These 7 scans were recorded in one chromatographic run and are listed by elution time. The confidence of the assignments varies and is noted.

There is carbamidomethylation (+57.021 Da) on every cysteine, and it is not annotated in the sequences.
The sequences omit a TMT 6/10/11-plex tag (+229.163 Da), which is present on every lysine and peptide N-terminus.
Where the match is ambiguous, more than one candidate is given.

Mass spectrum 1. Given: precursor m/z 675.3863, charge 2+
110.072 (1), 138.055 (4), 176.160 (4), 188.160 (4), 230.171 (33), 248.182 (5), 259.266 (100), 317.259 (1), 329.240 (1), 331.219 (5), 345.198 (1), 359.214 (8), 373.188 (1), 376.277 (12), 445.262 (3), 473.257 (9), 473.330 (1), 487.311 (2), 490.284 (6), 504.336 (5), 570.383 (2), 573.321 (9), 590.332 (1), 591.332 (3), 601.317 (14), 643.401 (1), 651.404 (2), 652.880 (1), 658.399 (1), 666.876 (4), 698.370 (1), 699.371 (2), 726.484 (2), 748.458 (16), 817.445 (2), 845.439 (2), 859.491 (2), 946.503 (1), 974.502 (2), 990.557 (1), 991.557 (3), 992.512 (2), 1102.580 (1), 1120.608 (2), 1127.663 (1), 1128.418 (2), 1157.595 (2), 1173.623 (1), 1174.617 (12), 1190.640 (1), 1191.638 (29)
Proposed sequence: ENQPFQK isolated at M+1
Est. probability: 99%
Molecular formula: C55[13C]8H99N13[15N]2O17
Fragment assignments:
| m/z | ion |
|---|---|
| 376.277 | y1 |
| 504.336 | y2 |
| 651.404 | y3 |
| 748.458 | y4 |
| 990.557 | y6 |
| 359.214 | b1 |
| 473.257 | b2 |
| 601.317 | b3 |
| 698.370 | b4 |
| 845.439 | b5 |
| 487.311 | y2-NH3 |
| 859.491 | y5-NH3 |
| 331.219 | a1 |
| 445.262 | a2 |
| 573.321 | a3 |
| 817.445 | a5 |
| 373.188 | int QPF |
| 230.171 | whole tag |
| 699.371 | b4 M+1 |
| 991.557 | y6 M+1 |

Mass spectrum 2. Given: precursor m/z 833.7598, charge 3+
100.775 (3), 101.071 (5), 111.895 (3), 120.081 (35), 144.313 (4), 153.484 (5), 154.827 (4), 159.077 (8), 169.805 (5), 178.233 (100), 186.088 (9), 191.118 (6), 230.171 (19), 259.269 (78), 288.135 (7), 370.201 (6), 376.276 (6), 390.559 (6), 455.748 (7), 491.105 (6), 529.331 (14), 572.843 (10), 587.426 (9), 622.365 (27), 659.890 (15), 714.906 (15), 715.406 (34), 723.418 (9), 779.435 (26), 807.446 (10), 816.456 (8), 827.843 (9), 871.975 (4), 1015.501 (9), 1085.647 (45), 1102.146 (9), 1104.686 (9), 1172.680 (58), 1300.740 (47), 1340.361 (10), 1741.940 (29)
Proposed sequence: KQNQQSAGQQGQFGTEFAS
Est. probability: 90%
Molecular formula: C101[13C]8H169N29[15N]2O36
Fragment assignments:
| m/z | ion |
|---|---|
| 587.426 | b1 |
| 1085.647 | b5 |
| 1172.680 | b6 |
| 622.365 | b7++ |
| 1300.740 | b8 |
| 714.906 | b9++ |
| 807.446 | b11++ |
| 1741.940 | b12 |
| 159.077 | y2-H2O |
| 101.071 | imm. Q |
| 120.081 | imm. F |
| 230.171 | whole tag |

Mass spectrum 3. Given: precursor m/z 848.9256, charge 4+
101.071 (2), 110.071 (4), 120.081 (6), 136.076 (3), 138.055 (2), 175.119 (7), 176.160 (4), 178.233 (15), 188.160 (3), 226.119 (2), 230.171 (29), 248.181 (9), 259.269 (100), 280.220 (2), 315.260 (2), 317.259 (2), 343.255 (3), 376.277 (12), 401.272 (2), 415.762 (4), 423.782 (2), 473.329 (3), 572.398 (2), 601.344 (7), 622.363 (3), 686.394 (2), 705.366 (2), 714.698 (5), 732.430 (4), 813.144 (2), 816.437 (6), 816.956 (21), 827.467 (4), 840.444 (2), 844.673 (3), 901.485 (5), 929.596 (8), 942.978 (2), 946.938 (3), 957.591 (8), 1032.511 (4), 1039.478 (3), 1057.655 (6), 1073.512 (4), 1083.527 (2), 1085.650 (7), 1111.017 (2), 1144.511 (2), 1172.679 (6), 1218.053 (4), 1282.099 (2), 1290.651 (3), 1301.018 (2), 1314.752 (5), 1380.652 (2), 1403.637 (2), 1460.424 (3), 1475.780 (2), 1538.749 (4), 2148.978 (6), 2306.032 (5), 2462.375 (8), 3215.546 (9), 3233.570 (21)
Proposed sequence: KQNQQSAAGQGQFGTEFASETNAQQVR with an aluminium ion in place of three protons (+23.958 Da); the site is not settled
Est. probability: 40%
Fragment assignments:
| m/z | ion |
|---|---|
| 175.119 | y1 |
| 601.344 | y5 |
| 816.437 | y7 |
| 1032.511 | y9 |
| 957.591 | b4 |
| 1085.650 | b5 |
| 1172.679 | b6 |
| 622.363 | b7++ |
| 1314.752 | b8 |
| 686.394 | b9++ |
| 929.596 | a4 |
| 1057.655 | a5 |
| 844.673 | p-NH3++++ |
| 101.071 | imm. Q |
| 120.081 | imm. F |
| 230.171 | whole tag |

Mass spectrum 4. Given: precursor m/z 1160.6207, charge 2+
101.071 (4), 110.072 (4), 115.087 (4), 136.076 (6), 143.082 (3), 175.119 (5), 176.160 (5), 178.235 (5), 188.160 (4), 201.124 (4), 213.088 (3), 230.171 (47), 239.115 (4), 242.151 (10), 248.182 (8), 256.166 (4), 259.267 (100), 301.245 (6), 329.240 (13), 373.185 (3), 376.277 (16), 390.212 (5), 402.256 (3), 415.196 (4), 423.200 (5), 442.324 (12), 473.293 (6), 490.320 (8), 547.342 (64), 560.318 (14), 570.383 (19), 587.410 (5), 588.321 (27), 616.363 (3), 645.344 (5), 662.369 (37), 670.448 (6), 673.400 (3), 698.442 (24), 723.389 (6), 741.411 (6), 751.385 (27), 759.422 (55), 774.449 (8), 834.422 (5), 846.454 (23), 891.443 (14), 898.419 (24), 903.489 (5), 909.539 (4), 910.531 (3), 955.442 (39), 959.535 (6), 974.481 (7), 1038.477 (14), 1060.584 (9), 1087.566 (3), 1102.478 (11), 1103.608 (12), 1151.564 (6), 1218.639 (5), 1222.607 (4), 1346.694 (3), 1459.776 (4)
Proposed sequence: VM(ox)NSLALQDSLETLGIQSR
Est. probability: 90%
Molecular formula: C95[13C]4H171N26[15N]O34S
Fragment assignments:
| m/z | ion |
|---|---|
| 175.119 | y1 |
| 390.212 | y3 |
| 560.318 | y5 |
| 673.400 | y6 |
| 774.449 | y7 |
| 903.489 | y8 |
| 1103.608 | y10 |
| 1218.639 | y11 |
| 1346.694 | y12 |
| 1459.776 | y13 |
| 329.240 | b1 |
| 373.185 | y3-NH3 |
| 301.245 | a1 |
| 101.071 | imm. Q |
| 230.171 | whole tag |

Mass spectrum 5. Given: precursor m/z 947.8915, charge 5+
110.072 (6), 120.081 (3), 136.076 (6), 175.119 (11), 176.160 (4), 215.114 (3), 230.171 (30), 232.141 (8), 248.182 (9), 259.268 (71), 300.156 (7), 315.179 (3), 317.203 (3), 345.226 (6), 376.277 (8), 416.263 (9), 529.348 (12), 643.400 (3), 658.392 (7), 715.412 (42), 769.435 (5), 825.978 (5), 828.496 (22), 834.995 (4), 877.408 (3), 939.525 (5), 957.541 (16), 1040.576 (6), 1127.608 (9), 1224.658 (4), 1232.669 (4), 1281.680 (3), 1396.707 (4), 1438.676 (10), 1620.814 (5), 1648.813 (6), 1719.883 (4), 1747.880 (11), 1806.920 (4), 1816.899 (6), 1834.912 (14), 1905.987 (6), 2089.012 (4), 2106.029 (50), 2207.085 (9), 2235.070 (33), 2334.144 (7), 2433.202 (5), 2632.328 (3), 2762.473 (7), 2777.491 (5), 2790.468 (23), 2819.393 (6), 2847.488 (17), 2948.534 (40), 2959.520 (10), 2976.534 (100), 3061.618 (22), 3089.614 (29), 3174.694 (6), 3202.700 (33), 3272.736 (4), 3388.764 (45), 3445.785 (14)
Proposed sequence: SNQGTCYNQRPIVSVGDEVVKGEILADGPSM(ox)ELGELALGR isolated at M+2
Est. probability: 98%
Molecular formula: C196[13C]8H336N54[15N]2O68S2
Fragment assignments:
| m/z | ion |
|---|---|
| 175.119 | y1 |
| 232.141 | y2 |
| 345.226 | y3 |
| 416.263 | y4 |
| 529.348 | y5 |
| 658.392 | y6 |
| 715.412 | y7 |
| 828.496 | y8 |
| 957.541 | y9 |
| 317.203 | b1 |
| 877.408 | b6 |
| 1438.676 | b10 |
| 1648.813 | b12 |
| 1747.880 | b13 |
| 1834.912 | b14 |
| 2106.029 | b17 |
| 2235.070 | b18 |
| 2334.144 | b19 |
| 2433.202 | b20 |
| 2790.468 | b21 |
| 2847.488 | b22 |
| 2976.534 | b23 |
| 3089.614 | b24 |
| 3202.700 | b25 |
| 3388.764 | b27 |
| 3445.785 | b28 |
| 215.114 | y2-NH3 |
| 939.525 | y9-H2O |
| 1040.576 | y10-CH4SO |
| 1127.608 | y11-CH4SO |
| 1224.658 | y12-CH4SO |
| 1281.680 | y13-CH4SO |
| 1396.707 | y14-CH4SO |
| 1816.899 | b14-H2O |
| 2089.012 | b17-NH3 |
| 2959.520 | b23-NH3 |
| 1806.920 | b30-NH3++ |
| 1620.814 | a12 |
| 1719.883 | a13 |
| 2207.085 | a18 |
| 2762.473 | a21 |
| 2948.534 | a23 |
| 3061.618 | a24 |
| 3174.694 | a25 |
| 300.156 | int GEI |
| 643.400 | int VKGE |
| 136.076 | imm. Y |
| 230.171 | whole tag |

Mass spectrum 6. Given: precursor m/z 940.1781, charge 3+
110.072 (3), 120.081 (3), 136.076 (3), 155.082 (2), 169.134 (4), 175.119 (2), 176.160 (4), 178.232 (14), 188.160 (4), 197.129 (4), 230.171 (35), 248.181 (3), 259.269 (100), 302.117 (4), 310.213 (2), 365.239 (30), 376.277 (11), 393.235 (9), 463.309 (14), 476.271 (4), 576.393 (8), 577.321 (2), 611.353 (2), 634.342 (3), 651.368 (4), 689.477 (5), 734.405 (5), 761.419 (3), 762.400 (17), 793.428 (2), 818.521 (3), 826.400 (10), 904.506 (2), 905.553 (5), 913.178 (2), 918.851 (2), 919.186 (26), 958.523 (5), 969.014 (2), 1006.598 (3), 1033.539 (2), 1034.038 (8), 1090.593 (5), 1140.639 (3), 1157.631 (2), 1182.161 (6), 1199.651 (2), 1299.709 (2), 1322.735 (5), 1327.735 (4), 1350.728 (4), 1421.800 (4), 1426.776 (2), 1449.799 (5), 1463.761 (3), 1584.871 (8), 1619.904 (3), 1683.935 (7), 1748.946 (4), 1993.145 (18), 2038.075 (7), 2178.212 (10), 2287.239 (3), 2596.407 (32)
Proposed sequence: YM(ox)TGQPVLVGTVAVETSELISK, carrying a sodium ion in place of a proton (+21.982 Da) at an undetermined site
Est. probability: 90%
Fragment assignments:
| m/z | ion |
|---|---|
| 376.277 | y1 |
| 463.309 | y2 |
| 576.393 | y3 |
| 689.477 | y4 |
| 818.521 | y5 |
| 905.553 | y6 |
| 1006.598 | y7 |
| 1157.631 | y8 |
| 1327.735 | y10 |
| 1584.871 | y13 |
| 1683.935 | y14 |
| 1993.145 | y17 |
| 2178.212 | y19 |
| 393.235 | b1 |
| 826.400 | b5 |
| 476.271 | b2-CH4SO |
| 577.321 | b3-CH4SO |
| 634.342 | b4-CH4SO |
| 762.400 | b5-CH4SO |
| 958.523 | b7-CH4SO |
| 1748.946 | b15-CH4SO |
| 365.239 | a1 |
| 918.851 | p-CH4SO+++ |
| 310.213 | int PVL |
| 136.076 | imm. Y |
| 230.171 | whole tag |

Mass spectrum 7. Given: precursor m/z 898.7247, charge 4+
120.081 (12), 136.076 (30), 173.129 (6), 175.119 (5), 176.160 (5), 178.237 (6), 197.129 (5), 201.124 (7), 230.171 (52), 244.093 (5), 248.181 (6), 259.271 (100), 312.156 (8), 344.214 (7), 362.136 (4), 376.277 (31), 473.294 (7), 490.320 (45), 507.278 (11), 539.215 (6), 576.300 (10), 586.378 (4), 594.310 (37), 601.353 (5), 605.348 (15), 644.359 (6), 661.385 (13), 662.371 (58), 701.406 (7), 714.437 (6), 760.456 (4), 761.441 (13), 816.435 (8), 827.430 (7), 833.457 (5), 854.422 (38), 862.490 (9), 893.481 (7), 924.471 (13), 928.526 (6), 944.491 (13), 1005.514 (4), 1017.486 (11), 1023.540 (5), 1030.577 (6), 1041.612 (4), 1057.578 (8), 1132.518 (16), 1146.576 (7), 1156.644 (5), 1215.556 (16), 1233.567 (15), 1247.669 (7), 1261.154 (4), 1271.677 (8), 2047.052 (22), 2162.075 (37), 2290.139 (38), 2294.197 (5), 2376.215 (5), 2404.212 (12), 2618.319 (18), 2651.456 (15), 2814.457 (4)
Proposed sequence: NYSPYYN(deam)TIDDLKDQIVDLTVGN(deam)NK
Est. probability: 98%
Molecular formula: C152[13C]12H254N33[15N]3O53
Fragment assignments:
| m/z | ion |
|---|---|
| 376.277 | y1 |
| 490.320 | y2 |
| 605.348 | y3 |
| 662.371 | y4 |
| 761.441 | y5 |
| 862.490 | y6 |
| 344.214 | b1 |
| 507.278 | b2 |
| 594.310 | b3 |
| 854.422 | b5 |
| 1017.486 | b6 |
| 1132.518 | b7 |
| 1233.567 | b8 |
| 2047.052 | b13 |
| 2162.075 | b14 |
| 2290.139 | b15 |
| 473.294 | y2-NH3 |
| 644.359 | y4-H2O |
| 576.300 | b3-H2O |
| 1215.556 | b8-H2O |
| 173.129 | int TV-CO |
| 201.124 | int TV |
| 244.093 | int DQ |
| 539.215 | int PYYN(deam) |
| 586.378 | int DLK |
| 601.353 | int KDQ |
| 701.406 | int DDLK |
| 714.437 | int LKDQ |
| 136.076 | imm. Y |
| 230.171 | whole tag |

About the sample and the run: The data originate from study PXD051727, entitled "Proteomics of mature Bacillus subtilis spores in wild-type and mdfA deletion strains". Sampled organism(s): Bacillus subtilis PY79. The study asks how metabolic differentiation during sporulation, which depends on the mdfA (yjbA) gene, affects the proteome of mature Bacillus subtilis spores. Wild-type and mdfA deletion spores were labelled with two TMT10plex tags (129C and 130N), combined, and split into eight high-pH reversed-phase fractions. Recorded for this sample: strain: PY79; material: mature spores; extract: high pH reversed-phase peptide fraction; fraction: 4. Enzyme: trypsin. Tandem mass spectra were obtained on Orbitrap Fusion.